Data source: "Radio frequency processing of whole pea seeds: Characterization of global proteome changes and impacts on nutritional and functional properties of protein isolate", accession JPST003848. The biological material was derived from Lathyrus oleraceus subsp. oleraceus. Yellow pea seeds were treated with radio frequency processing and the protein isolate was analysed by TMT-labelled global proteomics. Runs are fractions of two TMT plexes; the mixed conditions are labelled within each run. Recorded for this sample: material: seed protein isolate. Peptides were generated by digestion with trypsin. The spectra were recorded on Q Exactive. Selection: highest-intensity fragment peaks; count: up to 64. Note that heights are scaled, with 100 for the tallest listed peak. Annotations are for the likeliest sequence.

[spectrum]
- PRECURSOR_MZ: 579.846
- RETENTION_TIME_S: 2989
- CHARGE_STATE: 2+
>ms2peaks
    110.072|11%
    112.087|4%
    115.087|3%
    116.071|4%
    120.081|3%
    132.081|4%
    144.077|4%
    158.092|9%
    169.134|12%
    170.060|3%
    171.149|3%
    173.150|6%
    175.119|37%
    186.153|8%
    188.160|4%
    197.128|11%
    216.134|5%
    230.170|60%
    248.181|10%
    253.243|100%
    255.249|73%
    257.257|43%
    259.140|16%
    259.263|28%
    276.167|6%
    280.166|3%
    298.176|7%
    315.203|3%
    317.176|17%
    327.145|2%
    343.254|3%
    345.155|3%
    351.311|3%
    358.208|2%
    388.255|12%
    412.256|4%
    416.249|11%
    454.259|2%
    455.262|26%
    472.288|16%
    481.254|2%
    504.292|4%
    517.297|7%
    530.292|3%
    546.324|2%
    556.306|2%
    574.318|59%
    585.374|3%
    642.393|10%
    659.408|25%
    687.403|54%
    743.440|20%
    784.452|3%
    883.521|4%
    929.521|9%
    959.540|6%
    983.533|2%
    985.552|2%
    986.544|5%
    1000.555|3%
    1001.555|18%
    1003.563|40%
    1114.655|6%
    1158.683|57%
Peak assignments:
| m/z | ion |
|---|---|
| 175.119 | y1 +R |
| 276.167 | y2 +T |
| 472.288 | y4 +PV |
| 585.374 | y5 +I |
| 642.393 | y6 +G |
| 743.440 | y7 +T |
| 416.249 | b1 +(+229.16)-W |
| 517.297 | b2 +T |
| 574.318 | b3 +G |
| 687.403 | b4 +I |
| 784.452 | b5 +P |
| 883.521 | b6 +V |
| 158.092 | y1-NH3 |
| 259.140 | y2-NH3 |
| 358.208 | y3-NH3 |
| 455.262 | y4-NH3 |
| 556.306 | b3-H2O |
| 388.255 | a1 |
| 546.324 | a3 |
| 659.408 | a4 |
| 1158.683 | prec |
| 280.166 | int PVT-H2O |
| 298.176 | int PVT |
| 112.087 | R-NH3 immonium |
| 230.170 | whole tag |
Best candidate: (+229.16)-WTGIPVTR
Probability correct: 0.99
Alternative assignments: none found
PTMs: a TMT 6/10/11-plex tag on the N-terminus; Monoisotopic mass: 1157.6760 Da; Intensity explained: 49%; Bonds covered: 7 of 7